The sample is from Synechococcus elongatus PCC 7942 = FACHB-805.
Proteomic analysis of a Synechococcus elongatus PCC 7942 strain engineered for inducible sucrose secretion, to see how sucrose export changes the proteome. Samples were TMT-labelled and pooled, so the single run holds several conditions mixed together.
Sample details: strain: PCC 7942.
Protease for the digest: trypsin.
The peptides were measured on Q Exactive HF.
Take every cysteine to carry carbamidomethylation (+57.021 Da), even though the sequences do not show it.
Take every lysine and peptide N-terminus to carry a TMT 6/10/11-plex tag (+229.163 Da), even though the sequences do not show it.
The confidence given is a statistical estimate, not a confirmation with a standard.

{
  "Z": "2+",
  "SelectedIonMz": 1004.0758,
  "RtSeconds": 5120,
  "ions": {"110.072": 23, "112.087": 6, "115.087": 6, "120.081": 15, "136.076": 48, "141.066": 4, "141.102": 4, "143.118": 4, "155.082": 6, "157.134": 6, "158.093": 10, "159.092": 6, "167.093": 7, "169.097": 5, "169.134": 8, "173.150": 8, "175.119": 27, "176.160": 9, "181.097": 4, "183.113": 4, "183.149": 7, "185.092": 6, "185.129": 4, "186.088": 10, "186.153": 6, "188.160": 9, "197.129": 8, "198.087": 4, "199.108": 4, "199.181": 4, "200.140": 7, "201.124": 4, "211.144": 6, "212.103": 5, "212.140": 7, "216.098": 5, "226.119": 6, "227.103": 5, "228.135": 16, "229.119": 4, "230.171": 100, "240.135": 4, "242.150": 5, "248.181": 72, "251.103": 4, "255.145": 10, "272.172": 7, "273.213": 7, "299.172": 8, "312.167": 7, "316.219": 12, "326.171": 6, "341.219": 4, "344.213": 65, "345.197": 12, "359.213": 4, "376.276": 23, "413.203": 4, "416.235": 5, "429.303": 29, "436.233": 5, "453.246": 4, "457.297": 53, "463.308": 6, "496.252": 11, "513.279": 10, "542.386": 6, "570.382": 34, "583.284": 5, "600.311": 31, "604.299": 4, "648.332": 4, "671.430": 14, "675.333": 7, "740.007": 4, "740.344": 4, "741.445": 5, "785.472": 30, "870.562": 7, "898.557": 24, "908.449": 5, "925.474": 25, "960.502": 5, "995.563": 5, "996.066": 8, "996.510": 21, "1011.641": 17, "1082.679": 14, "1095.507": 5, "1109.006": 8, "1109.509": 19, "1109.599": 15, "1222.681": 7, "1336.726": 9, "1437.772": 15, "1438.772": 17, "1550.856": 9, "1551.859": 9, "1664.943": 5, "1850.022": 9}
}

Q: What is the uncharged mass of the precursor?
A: 2006.137 Da = 2 × (m/z − 1.00728).

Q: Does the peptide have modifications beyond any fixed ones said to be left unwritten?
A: Modifications to report: none.

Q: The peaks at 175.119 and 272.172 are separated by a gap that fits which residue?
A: Gap 97.053: proline (P), residue mass 97.053.

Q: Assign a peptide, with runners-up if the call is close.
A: {"NLLTNLLAPVESPSGPR": "high"}

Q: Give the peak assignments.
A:
175.119: y1
272.172: y2
513.279: y5
600.311: y6
925.474: y9
996.510: y10
1109.599: y11
1222.681: y12
1336.726: y13
1437.772: y14
1550.856: y15
344.213: b1
457.297: b2
570.382: b3
671.430: b4
785.472: b5
898.557: b6
1011.641: b7
1082.679: b8
158.093: y1-NH3
255.145: y2-NH3
312.167: y3-NH3
496.252: y5-NH3
583.284: y6-NH3
908.449: y9-NH3
316.219: a1
429.303: a2
542.386: a3
870.562: a6
995.563: prec-NH3++
141.102: AP-CO internal
155.082: GP internal
157.134: LA-CO internal
169.097: AP internal
169.134: PV-CO internal
185.092: SP internal
185.129: LA internal
197.129: PV internal
198.087: TN-H2O internal
200.140: NL-CO internal
201.124: VE-CO internal
216.098: TN internal
228.135: NL internal
229.119: VE internal
326.171: PVE internal
341.219: NLL internal
413.203: PVES internal
112.087: imm R-NH3
230.171: intact tag
996.066: prec-NH3++ iso1
1438.772: y14 iso1
1551.859: y15 iso1

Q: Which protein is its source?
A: Methionine aminopeptidase (map, Q31KE3), residues 2 to 18.

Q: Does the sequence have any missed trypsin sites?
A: None were missed.